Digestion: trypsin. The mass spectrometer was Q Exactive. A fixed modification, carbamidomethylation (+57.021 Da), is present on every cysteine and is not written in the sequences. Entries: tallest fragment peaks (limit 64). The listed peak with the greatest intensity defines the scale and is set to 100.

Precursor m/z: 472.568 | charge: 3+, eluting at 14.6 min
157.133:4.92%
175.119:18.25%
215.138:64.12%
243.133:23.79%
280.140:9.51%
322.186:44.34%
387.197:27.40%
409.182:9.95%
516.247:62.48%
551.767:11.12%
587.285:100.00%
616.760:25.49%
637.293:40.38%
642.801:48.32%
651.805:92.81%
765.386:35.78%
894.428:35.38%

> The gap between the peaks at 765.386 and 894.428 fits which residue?
Observed 129.042, residue mass 129.043, matched to glutamate (E).

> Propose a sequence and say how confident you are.
IEAAHEKGEEFR (prob. 99%)

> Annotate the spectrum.
175.119,y1+
215.138,a2+
243.133,b2+
280.140,AAH internal
322.186,y2+
409.182,EAAH internal
516.247,y8++
551.767,y9++
587.285,y10++
637.293,y5+
642.801,y11-H2O++
651.805,y11++
765.386,y6+
894.428,y7+